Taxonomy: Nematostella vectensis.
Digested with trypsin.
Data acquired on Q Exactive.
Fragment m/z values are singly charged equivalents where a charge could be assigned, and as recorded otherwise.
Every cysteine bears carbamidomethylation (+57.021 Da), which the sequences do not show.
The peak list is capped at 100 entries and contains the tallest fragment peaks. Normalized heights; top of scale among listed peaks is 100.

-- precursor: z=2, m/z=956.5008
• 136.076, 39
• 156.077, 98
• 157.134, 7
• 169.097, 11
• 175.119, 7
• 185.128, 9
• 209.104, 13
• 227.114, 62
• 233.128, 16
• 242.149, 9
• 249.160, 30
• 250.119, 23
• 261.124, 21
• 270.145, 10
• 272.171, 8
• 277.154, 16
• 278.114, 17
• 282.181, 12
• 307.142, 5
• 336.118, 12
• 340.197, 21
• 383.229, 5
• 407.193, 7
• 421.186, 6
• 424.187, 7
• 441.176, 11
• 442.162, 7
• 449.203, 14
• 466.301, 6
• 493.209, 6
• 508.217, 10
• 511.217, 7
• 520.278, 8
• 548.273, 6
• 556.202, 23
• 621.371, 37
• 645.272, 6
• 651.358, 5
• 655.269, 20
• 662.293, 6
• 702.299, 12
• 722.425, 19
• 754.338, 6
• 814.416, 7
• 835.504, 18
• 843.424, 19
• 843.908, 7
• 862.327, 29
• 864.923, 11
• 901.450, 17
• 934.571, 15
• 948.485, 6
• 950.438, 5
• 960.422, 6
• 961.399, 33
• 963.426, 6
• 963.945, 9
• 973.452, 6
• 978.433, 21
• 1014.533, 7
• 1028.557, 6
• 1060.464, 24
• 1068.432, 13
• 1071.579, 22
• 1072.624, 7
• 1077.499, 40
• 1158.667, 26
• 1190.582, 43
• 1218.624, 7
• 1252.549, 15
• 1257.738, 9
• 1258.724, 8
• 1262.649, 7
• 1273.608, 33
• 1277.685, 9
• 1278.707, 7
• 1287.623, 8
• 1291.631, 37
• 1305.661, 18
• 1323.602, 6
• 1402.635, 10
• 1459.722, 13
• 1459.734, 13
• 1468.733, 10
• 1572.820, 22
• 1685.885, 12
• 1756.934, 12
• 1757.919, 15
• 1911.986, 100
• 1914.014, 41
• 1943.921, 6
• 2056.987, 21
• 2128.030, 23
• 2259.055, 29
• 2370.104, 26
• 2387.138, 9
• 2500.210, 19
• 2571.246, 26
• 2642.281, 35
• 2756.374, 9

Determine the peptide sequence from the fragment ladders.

The precursor sits at m/z 956.5008 with charge 2+, so the neutral mass is 1910.987 Da.

y ions in order from the C-terminus, measured from water plus a proton (19.018):
y1 156.077: +137.059 = H
y2 227.114: +71.037 = A
y3 340.197: +113.083 = L/I
y ion 621.371: +281.174 = an unread stretch
y ion 722.425: +101.054 = T
y ion 835.504: +113.079 = L/I
y ion 934.571: +99.067 = V
y ion 1158.667: +224.096 = a gap consistent with H + S
y ion 1257.738: +99.071 = V
The last y ion falls 654.26 short of MH+, which corresponds to an unread stretch

b series, N-terminal residue first, counted from a proton (1.007):
b2 278.114: +277.107 = a gap consistent with N + Y
b3 441.176: +163.062 = Y
b4 556.202: +115.026 = D
b5 655.269: +99.067 = V
b6 754.338: +99.069 = V
b8 978.433: +224.095 = a gap consistent with H + S
b9 1077.499: +99.066 = V
b10 1190.582: +113.083 = L/I
b11 1291.631: +101.049 = T
b13 1459.722: +168.091 = a gap consistent with A + P
b14 1572.820: +113.098 = L/I
b15 1685.885: +113.065 = L/I
b16 1756.934: +71.049 = A
Subtracting water and the last b ion from MH+: 137.05 = H

Together the steps give {277.107}YDVV{224.095}VLT{168.091}LLAH, with each open stretch written as its mass. Leu and Ile weigh the same, so both are written L.

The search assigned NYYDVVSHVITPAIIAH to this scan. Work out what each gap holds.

277.107 Da is NY, whose residues add up to 277.106.
224.095 Da is SH, whose residues add up to 224.091.
168.091 Da is PA, whose residues add up to 168.090.
Its calculated mass is 1910.989 Da, and the precursor gives 1910.987.

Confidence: very strong
Matched peaks: y1 (156.077), y2 (227.114), y3 (340.197), y6 (621.371), y7 (722.425), y8 (835.504), y9 (934.571), y11 (1158.667), y12 (1257.738), b2 (278.114), b3 (441.176), b4 (556.202), b5 (655.269), b6 (754.338), b8 (978.433), b9 (1077.499), b10 (1190.582), b11 (1291.631), b13 (1459.722), b14 (1572.820), b15 (1685.885), b16 (1756.934), y2-H2O (209.104), b8-H2O (960.422), b8-NH3 (961.399), b9-NH3 (1060.464), b11-H2O (1273.608), a2 (250.119), a8 (950.438), p (1911.986), internal-AI-CO (157.134), internal-PA (169.097), internal-AI (185.128), internal-TPA (270.145), internal-PAI (282.181), internal-ITPA (383.229), internal-YYD (442.162), internal-PAIIA (466.301), immonium Y (136.076)